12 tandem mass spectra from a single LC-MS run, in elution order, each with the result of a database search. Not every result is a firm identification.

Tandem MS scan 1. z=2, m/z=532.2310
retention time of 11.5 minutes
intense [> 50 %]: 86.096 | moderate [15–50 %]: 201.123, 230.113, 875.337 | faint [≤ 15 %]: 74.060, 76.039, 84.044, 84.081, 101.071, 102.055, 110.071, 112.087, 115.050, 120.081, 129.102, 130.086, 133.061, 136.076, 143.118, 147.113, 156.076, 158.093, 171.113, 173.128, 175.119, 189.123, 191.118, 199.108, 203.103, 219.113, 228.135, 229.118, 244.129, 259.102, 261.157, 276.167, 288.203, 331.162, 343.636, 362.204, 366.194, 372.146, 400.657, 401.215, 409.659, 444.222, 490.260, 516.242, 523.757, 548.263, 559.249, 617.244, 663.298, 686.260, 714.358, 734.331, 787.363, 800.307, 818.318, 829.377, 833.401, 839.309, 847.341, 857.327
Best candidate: KDDEESGGGLG (very high, 99%)
Theoretical neutral mass: 1062.4465 Da
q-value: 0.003
Assigned peaks:
- 76.039: y1
- 189.123: y2
- 244.129: b2
- 617.244: b5
- 818.318: b8
- 409.659: b8²⁺
- 875.337: b9
- 171.113: y2-H2O
- 228.135: y3-H2O
- 686.260: b6-H2O
- 343.636: b6-H2O²⁺
- 372.146: b7-H2O²⁺
- 800.307: b8-H2O
- 400.657: b8-H2O²⁺
- 857.327: b9-H2O
- 331.162: a3
- 847.341: a9
- 115.050: internal GG
- 259.102: internal SGGG
- 84.044: immonium E-H2O
- 84.081: immonium K-NH3
- 86.096: immonium L/I
- 102.055: immonium E

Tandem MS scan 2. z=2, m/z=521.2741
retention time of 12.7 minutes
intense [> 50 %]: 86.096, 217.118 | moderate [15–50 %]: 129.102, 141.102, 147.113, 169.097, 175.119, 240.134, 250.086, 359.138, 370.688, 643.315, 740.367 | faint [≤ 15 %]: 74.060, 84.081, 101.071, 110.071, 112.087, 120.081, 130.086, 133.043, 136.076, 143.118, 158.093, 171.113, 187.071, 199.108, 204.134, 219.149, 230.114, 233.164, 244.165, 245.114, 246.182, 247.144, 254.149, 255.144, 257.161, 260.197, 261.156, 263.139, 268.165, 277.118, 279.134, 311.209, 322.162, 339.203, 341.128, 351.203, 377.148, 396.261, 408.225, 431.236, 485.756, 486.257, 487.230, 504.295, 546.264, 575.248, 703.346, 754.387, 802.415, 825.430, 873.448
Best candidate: APAVKPTC[+57.0215]PT (very high, 99%)
Theoretical neutral mass: 1040.5325 Da
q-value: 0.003
Assigned peaks:
- 217.118: y2
- 377.148: y3
- 575.248: y5
- 703.346: y6
- 802.415: y7
- 873.448: y8
- 485.756: y9²⁺
- 169.097: b2
- 240.134: b3
- 339.203: b4
- 825.430: b8
- 199.108: y2-H2O
- 359.138: y3-H2O
- 141.102: a2
- 311.209: a4
- 268.165: internal PAV
- 396.261: internal PAVK
- 487.230: internal KPTC[+57.0215]
- 74.060: immonium T
- 84.081: immonium K-NH3
- 133.043: immonium C(cam)

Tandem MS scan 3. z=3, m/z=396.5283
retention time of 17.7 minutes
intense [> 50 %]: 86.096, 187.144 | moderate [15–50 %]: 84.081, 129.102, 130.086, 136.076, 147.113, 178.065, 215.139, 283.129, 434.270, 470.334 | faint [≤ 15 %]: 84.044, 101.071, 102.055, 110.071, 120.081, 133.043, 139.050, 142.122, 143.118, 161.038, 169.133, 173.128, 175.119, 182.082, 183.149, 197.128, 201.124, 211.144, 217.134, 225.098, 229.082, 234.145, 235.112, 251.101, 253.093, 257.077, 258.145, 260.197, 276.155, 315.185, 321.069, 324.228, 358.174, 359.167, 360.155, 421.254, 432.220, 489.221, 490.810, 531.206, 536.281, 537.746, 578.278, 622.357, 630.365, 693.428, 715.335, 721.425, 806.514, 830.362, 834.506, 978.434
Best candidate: LPFDHSQESK (very high, 99%)
Theoretical neutral mass: 1186.5619 Da
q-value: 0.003
Assigned peaks:
- 147.113: y1
- 234.145: y2
- 578.278: y5
- 715.335: y6
- 358.174: y6²⁺
- 830.362: y7
- 489.221: y8²⁺
- 537.746: y9²⁺
- 211.144: b2
- 129.102: y1-H2O
- 130.086: y1-NH3
- 183.149: a2
- 360.155: internal PFD
- 84.044: immonium E-H2O
- 84.081: immonium K-NH3
- 86.096: immonium L/I
- 101.071: immonium Q
- 102.055: immonium E
- 110.071: immonium H
- 120.081: immonium F

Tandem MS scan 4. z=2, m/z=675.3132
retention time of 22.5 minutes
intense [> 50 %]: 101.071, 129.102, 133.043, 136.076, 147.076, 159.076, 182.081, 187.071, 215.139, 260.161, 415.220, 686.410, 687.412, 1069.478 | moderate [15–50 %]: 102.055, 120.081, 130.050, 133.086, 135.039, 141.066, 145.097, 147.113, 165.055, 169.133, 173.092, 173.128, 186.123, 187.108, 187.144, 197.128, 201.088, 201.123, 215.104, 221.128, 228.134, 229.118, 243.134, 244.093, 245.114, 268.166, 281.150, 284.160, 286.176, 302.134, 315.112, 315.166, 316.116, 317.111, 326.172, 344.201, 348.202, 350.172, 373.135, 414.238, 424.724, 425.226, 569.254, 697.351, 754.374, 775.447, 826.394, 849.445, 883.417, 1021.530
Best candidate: GEEGKPVEGADVY (very high, 99%)
Theoretical neutral mass: 1348.6147 Da
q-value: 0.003
Assigned peaks:
- 182.081: y1
- 281.150: y2
- 187.071: b2
- 316.116: b3
- 373.135: b4
- 697.351: b7
- 826.394: b8
- 883.417: b9
- 1069.478: b11
- 159.076: a2
- 244.093: internal GAD
- 315.166: internal EGK
- 326.172: internal PVE
- 569.254: internal PVEGAD
- 102.055: immonium E
- 136.076: immonium Y

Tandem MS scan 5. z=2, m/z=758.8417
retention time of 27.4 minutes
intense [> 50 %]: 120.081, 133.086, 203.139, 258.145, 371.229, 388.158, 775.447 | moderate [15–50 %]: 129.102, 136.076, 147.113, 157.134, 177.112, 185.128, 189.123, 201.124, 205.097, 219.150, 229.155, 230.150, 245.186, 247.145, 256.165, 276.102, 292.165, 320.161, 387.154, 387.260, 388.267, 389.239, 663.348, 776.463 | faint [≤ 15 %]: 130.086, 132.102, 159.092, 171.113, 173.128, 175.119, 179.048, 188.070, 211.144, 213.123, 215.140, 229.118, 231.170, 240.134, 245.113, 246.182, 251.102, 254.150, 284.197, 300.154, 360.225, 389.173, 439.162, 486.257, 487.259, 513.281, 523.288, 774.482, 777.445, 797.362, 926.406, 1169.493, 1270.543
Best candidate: VFTDQENC[+57.0215]YNVK (very high, 98%)
Theoretical neutral mass: 1515.6664 Da
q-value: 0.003
Assigned peaks:
- 147.113: y1
- 246.182: y2
- 360.225: y3
- 523.288: y4
- 797.362: y6
- 926.406: y7
- 1169.493: y9
- 1270.543: y10
- 247.145: b2
- 129.102: y1-H2O
- 130.086: y1-NH3
- 229.155: y2-NH3
- 219.150: a2
- 120.081: immonium F
- 136.076: immonium Y

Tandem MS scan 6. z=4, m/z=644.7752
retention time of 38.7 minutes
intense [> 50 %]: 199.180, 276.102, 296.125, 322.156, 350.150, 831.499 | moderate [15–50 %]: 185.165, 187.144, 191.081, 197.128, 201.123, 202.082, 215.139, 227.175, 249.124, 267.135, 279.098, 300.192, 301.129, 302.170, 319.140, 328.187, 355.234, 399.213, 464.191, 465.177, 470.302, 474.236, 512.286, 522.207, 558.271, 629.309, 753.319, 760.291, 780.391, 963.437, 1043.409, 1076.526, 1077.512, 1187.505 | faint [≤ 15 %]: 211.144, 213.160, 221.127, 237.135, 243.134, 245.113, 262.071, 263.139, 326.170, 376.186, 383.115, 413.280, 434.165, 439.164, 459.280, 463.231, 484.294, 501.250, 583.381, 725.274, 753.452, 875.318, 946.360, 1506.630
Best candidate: IISNC[+57.0215]DGSSHPLDHPADYYDYH (high, 90%)
Theoretical neutral mass: 2575.0710 Da
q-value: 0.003
Assigned peaks:
- 319.140: y2
- 434.165: y3
- 760.291: y5
- 875.318: y6
- 946.360: y7
- 1043.409: y8
- 522.207: y8²⁺
- 753.319: y12²⁺
- 227.175: b2
- 301.129: y2-H2O
- 199.180: a2

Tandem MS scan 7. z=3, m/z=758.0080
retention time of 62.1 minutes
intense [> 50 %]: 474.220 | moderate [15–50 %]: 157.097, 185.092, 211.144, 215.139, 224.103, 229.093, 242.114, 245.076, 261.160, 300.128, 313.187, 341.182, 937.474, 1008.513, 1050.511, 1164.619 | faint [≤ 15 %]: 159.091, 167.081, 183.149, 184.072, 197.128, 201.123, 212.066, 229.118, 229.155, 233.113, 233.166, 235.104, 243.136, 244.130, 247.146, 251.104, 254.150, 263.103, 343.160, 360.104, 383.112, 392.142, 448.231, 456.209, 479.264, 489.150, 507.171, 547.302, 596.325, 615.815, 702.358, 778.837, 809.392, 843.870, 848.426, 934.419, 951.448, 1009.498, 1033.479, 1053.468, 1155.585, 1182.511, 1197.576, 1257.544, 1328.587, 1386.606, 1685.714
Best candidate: NNAGFPHNVVFDEDEIPSGVD (high, 90%)
Theoretical neutral mass: 2271.0080 Da
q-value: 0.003
Assigned peaks:
- 233.113: y2
- 474.220: y5
- 229.093: b2
- 300.128: b3
- 951.448: b9
- 1050.511: b10
- 1197.576: b11
- 778.837: b14²⁺
- 1685.714: b15
- 456.209: y5-H2O
- 212.066: b2-NH3
- 934.419: b9-NH3
- 1033.479: b10-NH3
- 224.103: internal PSG-H2O
- 242.114: internal PSG
- 244.130: internal SGV
- 313.187: internal NVV
- 341.182: internal PSGV
- 360.104: internal DED
- 392.142: internal FDE
- 448.231: internal PHNV
- 507.171: internal FDED

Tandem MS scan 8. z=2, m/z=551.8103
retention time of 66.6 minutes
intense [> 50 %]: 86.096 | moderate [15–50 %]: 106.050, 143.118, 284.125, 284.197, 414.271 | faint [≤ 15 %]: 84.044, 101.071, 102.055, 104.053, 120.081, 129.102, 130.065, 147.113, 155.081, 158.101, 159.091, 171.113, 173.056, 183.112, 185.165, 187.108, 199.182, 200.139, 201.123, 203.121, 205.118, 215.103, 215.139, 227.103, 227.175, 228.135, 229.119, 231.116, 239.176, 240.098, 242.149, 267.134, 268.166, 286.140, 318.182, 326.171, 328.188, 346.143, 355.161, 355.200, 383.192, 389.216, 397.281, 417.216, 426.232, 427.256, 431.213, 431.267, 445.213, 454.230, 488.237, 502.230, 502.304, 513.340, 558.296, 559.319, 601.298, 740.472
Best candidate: GIIIFAGPEVS (very high, 99%)
Theoretical neutral mass: 1101.6070 Da
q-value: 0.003
Assigned peaks:
- 106.050: y1
- 205.118: y2
- 431.213: y4
- 488.237: y5
- 171.113: b2
- 284.197: b3
- 397.281: b4
- 187.108: y2-H2O
- 143.118: a2
- 155.081: internal GP
- 199.182: internal II-CO
- 201.123: internal EV-CO
- 227.103: internal PE
- 227.175: internal II
- 229.119: internal EV
- 284.125: internal GPE
- 326.171: internal PEV
- 355.161: internal AGPE
- 383.192: internal GPEV
- 389.216: internal IFAG
- 84.044: immonium E-H2O
- 86.096: immonium L/I
- 102.055: immonium E
- 120.081: immonium F

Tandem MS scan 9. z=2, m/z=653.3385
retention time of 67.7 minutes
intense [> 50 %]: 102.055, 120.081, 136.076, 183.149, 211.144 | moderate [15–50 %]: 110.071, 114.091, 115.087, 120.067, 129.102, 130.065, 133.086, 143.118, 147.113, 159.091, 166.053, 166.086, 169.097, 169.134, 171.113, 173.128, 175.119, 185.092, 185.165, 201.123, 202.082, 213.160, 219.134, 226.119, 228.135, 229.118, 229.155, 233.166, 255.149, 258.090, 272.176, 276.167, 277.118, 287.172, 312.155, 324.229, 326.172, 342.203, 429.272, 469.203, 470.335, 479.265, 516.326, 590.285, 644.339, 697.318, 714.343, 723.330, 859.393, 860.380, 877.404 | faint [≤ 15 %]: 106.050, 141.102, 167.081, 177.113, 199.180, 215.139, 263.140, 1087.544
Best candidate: SGGLGDLNYPLIS (high, 85%)
Theoretical neutral mass: 1304.6612 Da
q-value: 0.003
Assigned peaks:
- 106.050: y1
- 219.134: y2
- 429.272: y4
- 202.082: b3
- 714.343: b8
- 877.404: b9
- 1087.544: b11
- 201.123: y2-H2O
- 469.203: b6-H2O
- 697.318: b8-NH3
- 859.393: b9-H2O
- 860.380: b9-NH3
- 644.339: precursor-H2O²⁺
- 228.135: internal GGL
- 324.229: internal PLI
- 136.076: immonium Y

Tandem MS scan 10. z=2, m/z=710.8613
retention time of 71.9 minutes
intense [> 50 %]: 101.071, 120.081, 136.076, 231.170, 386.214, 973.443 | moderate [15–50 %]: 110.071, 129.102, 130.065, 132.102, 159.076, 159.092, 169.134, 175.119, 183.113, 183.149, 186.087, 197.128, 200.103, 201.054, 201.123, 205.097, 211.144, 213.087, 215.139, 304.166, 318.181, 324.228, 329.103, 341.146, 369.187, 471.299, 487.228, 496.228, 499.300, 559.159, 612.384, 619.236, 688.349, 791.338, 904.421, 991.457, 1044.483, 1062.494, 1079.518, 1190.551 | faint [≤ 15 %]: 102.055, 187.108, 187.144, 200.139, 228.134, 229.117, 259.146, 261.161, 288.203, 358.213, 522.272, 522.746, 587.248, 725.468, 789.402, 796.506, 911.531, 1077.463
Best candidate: LPLFGC[+57.0215]TDSAQVL (very high, 99%)
Theoretical neutral mass: 1419.7068 Da
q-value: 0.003
Assigned peaks:
- 132.102: y1
- 231.170: y2
- 211.144: b2
- 324.228: b3
- 471.299: b4
- 688.349: b6
- 789.402: b7
- 904.421: b8
- 991.457: b9
- 1062.494: b10
- 1190.551: b11
- 973.443: b9-H2O
- 1044.483: b10-H2O
- 183.149: a2
- 318.181: internal LFG
- 358.213: internal PLF
- 101.071: immonium Q
- 120.081: immonium F

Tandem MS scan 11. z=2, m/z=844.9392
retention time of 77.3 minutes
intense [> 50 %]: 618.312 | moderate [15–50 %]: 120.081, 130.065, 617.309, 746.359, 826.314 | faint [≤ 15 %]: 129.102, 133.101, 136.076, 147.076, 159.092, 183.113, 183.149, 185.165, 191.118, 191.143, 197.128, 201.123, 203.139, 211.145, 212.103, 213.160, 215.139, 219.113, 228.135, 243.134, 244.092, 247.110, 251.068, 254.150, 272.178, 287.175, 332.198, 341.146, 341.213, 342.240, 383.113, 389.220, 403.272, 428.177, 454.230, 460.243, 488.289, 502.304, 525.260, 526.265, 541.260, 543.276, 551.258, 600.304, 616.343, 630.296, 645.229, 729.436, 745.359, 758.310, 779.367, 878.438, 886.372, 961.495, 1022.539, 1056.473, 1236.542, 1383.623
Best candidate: FALVGIGAIGC[+57.0215]SPNELA (moderate, 80%)
Assigned peaks:
- 203.139: y2
- 543.276: y5
- 219.113: b2
- 332.198: b3
- 488.289: b5
- 729.436: b8
- 525.260: y5-H2O
- 191.118: a2
- 120.081: immonium F

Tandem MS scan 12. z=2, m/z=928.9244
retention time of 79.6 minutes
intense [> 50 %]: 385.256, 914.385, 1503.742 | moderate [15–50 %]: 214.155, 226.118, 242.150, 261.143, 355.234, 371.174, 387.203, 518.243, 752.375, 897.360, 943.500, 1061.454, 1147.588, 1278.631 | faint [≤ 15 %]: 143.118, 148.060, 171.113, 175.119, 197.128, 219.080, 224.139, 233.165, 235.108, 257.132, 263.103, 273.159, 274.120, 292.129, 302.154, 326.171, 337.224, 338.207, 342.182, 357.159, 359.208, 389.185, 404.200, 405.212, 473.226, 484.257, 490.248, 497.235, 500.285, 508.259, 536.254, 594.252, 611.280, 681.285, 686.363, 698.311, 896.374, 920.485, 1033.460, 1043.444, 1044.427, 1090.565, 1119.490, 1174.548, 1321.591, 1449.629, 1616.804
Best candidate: GLMSFPLDGNNSTDFIE (high, 90%)
Theoretical neutral mass: 1855.8298 Da
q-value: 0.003
Assigned peaks:
- 148.060: y1
- 261.143: y2
- 1321.591: y12
- 171.113: b2
- 302.154: b3
- 389.185: b4
- 536.254: b5
- 1449.629: b14
- 371.174: b4-H2O
- 518.243: b5-H2O
- 143.118: a2
- 508.259: a5

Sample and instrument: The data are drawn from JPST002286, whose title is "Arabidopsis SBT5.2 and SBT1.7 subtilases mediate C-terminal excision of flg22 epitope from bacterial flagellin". The study sought Arabidopsis apoplastic proteases that cleave bacterial flagellin at the C-terminus of the flg22 epitope. Proteins secreted into submerged culture medium were separated by native two-dimensional electrophoresis, active gel pieces were found with a fluorescence-quenching substrate and identified by in-gel digestion proteomics. Flagellin digests made with medium from wild-type and subtilase mutant plants were compared, and the leaf apoplast proteome was compared with the submerged culture medium proteome. The sample: organism: Arabidopsis thaliana; strain: Columbia; material: leaf apoplastic fluid; genotype: wild type; extract: Lys-C/trypsin digest. Protease: trypsin. Instrument and fragmentation method: Q Exactive, HCD.